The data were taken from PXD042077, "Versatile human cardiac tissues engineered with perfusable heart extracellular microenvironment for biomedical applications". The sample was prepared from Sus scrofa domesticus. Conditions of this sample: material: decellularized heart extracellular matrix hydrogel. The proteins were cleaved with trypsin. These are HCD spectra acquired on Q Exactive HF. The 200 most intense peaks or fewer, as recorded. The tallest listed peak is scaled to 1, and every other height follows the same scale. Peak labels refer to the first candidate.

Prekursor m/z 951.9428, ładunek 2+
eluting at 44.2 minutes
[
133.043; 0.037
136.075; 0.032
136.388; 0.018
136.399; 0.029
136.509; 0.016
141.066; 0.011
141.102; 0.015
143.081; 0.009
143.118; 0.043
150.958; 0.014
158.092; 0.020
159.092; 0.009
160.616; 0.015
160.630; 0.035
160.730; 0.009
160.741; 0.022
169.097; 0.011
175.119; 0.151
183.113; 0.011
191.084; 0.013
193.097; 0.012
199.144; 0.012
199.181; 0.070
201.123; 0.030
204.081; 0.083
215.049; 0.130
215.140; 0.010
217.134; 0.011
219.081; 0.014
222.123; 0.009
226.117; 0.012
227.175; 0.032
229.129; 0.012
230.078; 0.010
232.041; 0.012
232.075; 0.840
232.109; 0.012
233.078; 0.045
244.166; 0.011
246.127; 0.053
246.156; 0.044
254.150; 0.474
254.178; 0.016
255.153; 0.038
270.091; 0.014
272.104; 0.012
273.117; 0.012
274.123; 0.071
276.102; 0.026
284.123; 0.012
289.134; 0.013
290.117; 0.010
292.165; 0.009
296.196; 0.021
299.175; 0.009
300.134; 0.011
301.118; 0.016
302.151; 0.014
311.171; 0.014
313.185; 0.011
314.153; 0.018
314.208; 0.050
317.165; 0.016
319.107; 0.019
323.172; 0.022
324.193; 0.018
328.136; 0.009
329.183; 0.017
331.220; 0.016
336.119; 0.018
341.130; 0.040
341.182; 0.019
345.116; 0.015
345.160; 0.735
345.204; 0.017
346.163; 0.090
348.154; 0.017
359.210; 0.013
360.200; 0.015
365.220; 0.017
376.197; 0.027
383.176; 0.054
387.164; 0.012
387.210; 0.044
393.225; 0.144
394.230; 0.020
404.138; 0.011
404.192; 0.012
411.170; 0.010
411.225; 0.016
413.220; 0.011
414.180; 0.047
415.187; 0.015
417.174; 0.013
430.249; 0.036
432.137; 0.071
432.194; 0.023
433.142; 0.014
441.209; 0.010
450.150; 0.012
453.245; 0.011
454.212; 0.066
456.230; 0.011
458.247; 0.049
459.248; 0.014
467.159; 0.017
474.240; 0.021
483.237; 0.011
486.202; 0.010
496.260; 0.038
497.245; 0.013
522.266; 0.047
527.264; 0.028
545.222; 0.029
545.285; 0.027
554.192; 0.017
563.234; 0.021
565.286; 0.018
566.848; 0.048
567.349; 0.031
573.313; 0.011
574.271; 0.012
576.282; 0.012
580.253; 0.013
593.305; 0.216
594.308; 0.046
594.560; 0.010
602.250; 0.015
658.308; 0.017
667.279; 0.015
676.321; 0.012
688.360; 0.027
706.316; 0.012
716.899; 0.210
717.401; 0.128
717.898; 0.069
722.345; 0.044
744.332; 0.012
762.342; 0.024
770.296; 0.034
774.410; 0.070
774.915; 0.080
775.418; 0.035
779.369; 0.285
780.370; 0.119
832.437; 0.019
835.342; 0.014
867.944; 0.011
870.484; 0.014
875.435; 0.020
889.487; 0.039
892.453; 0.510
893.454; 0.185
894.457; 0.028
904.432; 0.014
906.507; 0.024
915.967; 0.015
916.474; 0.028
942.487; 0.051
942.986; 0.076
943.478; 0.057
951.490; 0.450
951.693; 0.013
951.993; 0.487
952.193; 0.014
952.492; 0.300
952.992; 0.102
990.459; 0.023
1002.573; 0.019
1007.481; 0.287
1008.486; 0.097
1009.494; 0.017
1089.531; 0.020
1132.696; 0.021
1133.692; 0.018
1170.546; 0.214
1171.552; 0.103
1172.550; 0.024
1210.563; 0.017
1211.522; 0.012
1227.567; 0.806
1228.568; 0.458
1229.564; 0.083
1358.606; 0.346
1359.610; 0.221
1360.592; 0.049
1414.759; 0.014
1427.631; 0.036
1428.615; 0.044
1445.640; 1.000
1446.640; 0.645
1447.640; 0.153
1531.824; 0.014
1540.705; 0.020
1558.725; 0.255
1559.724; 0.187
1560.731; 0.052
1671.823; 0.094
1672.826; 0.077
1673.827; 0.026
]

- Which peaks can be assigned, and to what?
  [(175.119, "y1 +R"), (246.156, "y2 +A"), (393.225, "y3 +F"), (522.266, "y4 +E"), (593.305, "y5 +A"), (722.345, "y6 +E"), (779.369, "y7 +G"), (892.453, "y8 +L"), (1007.481, "y9 +D"), (1170.546, "y10 +Y"), (1227.567, "y11 +G"), (1358.606, "y12 +M"), (1445.640, "y13 +S"), (1558.725, "y14 +I"), (232.075, "b2 +AC[+57.0215]"), (345.160, "b3 +L"), (458.247, "b4 +I"), (676.321, "b6 +SM"), (158.092, "y1-NH3"), (229.129, "y2-NH3"), (376.197, "y3-NH3"), (576.282, "y5-NH3"), (762.342, "y7-NH3"), (875.435, "y8-NH3"), (990.459, "y9-NH3"), (1427.631, "y13-H2O"), (1428.615, "y13-NH3"), (1540.705, "y14-H2O"), (527.264, "b5-H2O"), (658.308, "b6-H2O"), (204.081, "a2"), (317.165, "a3"), (430.249, "a4"), (183.113, "IS-H2O internal"), (191.084, "SM-CO internal"), (199.181, "LI-CO internal"), (201.123, "IS internal"), (219.081, "SM internal"), (227.175, "LI internal"), (246.127, "C[+57.0215]L-CO internal"), (274.123, "C[+57.0215]L internal"), (276.102, "SMG internal"), (296.196, "LIS-H2O internal"), (314.208, "LIS internal"), (336.119, "GYD internal"), (348.154, "AEF internal"), (387.210, "C[+57.0215]LI internal"), (467.159, "MGYD internal"), (474.240, "C[+57.0215]LIS internal"), (133.043, "C(cam) immonium"), (136.075, "Y immonium"), (233.078, "b2 isotope"), (346.163, "b3 isotope"), (394.230, "y3 isotope"), (459.248, "b4 isotope"), (594.308, "y5 isotope"), (780.370, "y7 isotope"), (893.454, "y8 isotope"), (894.457, "y8 2nd isotope"), (1008.486, "y9 isotope"), (1009.494, "y9 2nd isotope"), (1171.552, "y10 isotope"), (1172.550, "y10 2nd isotope"), (1228.568, "y11 isotope"), (1229.564, "y11 2nd isotope"), (1359.610, "y12 isotope"), (1446.640, "y13 isotope"), (1447.640, "y13 2nd isotope"), (1559.724, "y14 isotope"), (1560.731, "y14 2nd isotope")]

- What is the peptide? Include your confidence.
  * AC[+57.0215]LISMGYDLGEAEFAR	confident, 99%

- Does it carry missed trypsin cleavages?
  None.

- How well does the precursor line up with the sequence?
  Theoretical m/z 951.9399; mass error +3.1 ppm.